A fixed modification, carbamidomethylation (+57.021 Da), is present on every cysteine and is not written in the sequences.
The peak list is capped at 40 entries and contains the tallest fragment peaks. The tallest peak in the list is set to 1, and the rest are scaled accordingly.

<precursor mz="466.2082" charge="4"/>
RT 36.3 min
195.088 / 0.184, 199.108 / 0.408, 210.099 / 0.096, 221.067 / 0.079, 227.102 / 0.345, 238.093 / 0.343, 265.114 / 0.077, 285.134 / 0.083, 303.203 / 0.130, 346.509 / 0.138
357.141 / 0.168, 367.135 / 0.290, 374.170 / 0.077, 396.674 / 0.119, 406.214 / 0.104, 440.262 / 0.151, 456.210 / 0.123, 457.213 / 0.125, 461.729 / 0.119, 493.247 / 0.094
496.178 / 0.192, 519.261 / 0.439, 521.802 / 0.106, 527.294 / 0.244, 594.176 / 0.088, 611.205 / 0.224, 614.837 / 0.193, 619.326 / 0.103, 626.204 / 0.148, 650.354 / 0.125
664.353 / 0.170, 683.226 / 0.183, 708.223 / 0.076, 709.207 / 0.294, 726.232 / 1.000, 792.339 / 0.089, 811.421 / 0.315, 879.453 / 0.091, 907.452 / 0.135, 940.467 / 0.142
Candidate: [+43.0058]-GHEEDDVPEFHSHGVK (85%)
PTMs: carbamylation on the N-terminus
Calculated monoisotopic mass: 1860.8027 Da
Mass error: +0.5 ppm
Share of listed intensity explained: 69%
Bond coverage: 12 of 15
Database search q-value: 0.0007
Species: Salmo salar
Stretches of unproven order: G1-H2, G14-K16
Peak identities: internal HG 195.088 | internal PE-CO 199.108 | a2 210.099 | internal PE 227.102 | b2 238.093 | internal FH 285.134 | y3 303.203 | y9+++ 346.509 | b3 367.135 | internal PEF 374.170 | y7++ 406.214 | y4 440.262 | y8-H2O++ 461.729 | b4 496.178 | y9++ 519.261 | y5 527.294 | b5 611.205 | y6 664.353 | b6-H2O 708.223 | b6 726.232 | y7 811.421 | y8 940.467

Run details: Sample organism: Salmo salar. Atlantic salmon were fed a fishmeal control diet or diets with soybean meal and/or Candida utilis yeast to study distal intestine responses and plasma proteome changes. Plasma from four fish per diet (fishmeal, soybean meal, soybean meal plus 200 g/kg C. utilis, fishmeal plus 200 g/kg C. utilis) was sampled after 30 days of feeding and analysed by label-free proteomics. Recorded for this sample: material: blood plasma. The digesting enzyme was trypsin. Instrument: Q Exactive.